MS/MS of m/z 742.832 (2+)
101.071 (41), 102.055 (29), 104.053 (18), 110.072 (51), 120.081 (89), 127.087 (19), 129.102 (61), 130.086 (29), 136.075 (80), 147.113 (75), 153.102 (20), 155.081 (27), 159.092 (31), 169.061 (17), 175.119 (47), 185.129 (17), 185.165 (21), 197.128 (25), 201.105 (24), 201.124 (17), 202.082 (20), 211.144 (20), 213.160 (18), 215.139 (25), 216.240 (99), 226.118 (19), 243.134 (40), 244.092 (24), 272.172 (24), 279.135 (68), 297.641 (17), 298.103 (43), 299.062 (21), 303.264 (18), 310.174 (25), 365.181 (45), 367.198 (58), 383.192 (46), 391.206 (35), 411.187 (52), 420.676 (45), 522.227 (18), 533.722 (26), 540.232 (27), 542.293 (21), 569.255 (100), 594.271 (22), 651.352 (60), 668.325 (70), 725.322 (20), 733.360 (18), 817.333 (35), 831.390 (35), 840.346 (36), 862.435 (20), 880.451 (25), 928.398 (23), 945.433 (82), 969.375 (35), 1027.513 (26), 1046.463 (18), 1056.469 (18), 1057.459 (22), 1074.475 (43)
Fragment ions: y1 +K = 147.113; y2 +Y = 310.174; y3 +G = 367.198; y5 +SD = 569.255; y6 +V = 668.325; y7 +Y = 831.390; y8 +N = 945.433; y9 +E = 1074.475; b2 +[Gln->pyro-Glu]-QG = 169.061; b3 +E = 298.103; b4 +L = 411.187; b5 +E = 540.232; b7 +NY = 817.333; y1-H2O = 129.102; y1-NH3 = 130.086; y8-NH3 = 928.398; y9-H2O = 1056.469; y9-NH3 = 1057.459; b5-H2O = 522.227; a4 = 383.192; imm Q = 101.071; imm E = 102.055; imm Y = 136.075
Ranked matches:
1. [Gln->pyro-Glu]-QGELENYVSDGYK | 0.99
PTMs: cyclisation to pyroglutamate on the N-terminus
Calculated mass: 1483.6467 Da
Taxon: Homo sapiens
Neutral mass: 1483.649 Da
Order not fixed by the main ion series: Q1-G2, S9-D10

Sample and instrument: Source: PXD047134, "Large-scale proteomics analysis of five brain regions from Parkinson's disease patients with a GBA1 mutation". The biological material was derived from Homo sapiens. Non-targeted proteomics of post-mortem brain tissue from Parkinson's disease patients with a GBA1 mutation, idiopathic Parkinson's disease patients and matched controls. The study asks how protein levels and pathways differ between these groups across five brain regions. Sample conditions: material: brain tissue; clinical group: control. Digestion enzyme: trypsin. Instrument: Q Exactive HF; fragmentation: HCD.